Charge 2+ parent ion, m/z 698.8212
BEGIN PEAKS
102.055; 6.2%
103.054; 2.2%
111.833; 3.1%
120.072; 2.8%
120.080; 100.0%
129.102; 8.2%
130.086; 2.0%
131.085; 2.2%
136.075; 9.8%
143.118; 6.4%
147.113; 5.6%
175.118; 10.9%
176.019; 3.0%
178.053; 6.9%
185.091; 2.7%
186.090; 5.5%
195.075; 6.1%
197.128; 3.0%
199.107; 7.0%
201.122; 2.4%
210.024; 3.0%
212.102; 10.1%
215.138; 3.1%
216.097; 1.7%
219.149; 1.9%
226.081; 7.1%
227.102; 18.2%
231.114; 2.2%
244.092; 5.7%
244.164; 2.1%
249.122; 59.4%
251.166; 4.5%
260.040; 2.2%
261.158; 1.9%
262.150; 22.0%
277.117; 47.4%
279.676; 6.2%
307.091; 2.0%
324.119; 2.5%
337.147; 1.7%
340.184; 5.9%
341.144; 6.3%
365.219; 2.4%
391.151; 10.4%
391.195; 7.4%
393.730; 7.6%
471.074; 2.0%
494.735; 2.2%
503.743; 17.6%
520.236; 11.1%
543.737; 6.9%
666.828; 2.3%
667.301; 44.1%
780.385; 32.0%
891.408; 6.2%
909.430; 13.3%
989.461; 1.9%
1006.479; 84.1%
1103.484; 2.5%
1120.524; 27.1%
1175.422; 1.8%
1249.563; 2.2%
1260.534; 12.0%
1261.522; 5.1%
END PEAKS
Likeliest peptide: FENPEIFEESR - 99%
Formula: C62H89N15O22
Monoisotopic mass: 1395.6307 Da
Intensity explained: 78%
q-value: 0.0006
Protein: Uncharacterized protein (DDB_G0283973, Q54QA4)
Protein's organism: Dictyostelium discoideum
Residues whose order the peaks leave open: none
What each peak is: 102.055: immonium E; 120.080: immonium F; 175.118: y1; 199.107: int PE-CO; 212.102: int NP; 216.097: int EN-CO; 226.081: int EN-H2O; 227.102: int PE; 244.092: int EN; 249.122: a2; 261.158: int IF; 262.150: y2; 277.117: b2; 340.184: int PEI; 341.144: int ENP; 391.195: y3; 494.735: y8-H2O²⁺; 503.743: y8²⁺; 520.236: y4; 667.301: y5; 780.385: y6; 891.408: y7-H2O; 909.430: y7; 989.461: y8-NH3; 1006.479: y8; 1120.524: y9; 1249.563: y10

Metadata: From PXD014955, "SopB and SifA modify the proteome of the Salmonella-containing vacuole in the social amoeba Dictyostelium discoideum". Species in the dataset: Dictyostelium discoideum and Salmonella enterica subsp. enterica serovar Typhimurium str. 14028S. Sample conditions: fraction: gel slice 4. Peptides were produced with trypsin as the protease. Instrument: Q Exactive; fragmentation: HCD.